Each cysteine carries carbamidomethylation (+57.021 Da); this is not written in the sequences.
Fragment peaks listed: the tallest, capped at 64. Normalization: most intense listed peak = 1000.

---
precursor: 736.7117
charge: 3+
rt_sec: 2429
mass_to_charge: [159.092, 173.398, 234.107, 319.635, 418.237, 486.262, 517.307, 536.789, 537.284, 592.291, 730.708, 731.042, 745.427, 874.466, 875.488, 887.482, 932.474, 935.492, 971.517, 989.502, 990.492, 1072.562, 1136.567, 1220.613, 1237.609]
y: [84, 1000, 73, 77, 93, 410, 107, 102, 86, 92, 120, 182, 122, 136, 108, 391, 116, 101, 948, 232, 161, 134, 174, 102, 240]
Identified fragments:
* 418.237 = y4
* 517.307 = y5 +V
* 745.427 = y7 +Q[Deamidated]V
* 874.466 = y8 +E
* 971.517 = y9 +P
* 486.262 = y9²⁺
* 1072.562 = y10 +T
* 536.789 = y10²⁺
* 932.474 = b8
* 989.502 = b9 +G
* 1136.567 = b10 +F
* 1237.609 = b11 +T
* 730.708 = precursor-H2O³⁺
* 731.042 = precursor-NH3³⁺
Peptide: KDEVLEAFGFTPEQ[Deamidated]VVGSVR
Estimated confidence: probable, 90%
Elemental formula: C99H154N24O33; Calculated monoisotopic mass: 2207.1110 Da; Cleavages seen: 8 of 19; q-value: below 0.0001; Protein: Transketolase (tkt1, A0A0D8FXP6)

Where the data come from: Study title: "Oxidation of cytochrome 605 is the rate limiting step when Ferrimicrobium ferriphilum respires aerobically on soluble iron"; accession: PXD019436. Source organism: Ferrimicrobium acidiphilum DSM 19497. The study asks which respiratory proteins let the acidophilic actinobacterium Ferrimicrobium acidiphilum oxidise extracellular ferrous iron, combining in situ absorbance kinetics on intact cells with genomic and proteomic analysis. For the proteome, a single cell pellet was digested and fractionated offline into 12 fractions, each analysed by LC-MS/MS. Sample details: run type: fraction series; strain: DSM 19497; material: cells; fraction: basic reverse phase fraction 11. The protease here was trypsin. The mass spectrometer used was Orbitrap Fusion, with HCD as the fragmentation method.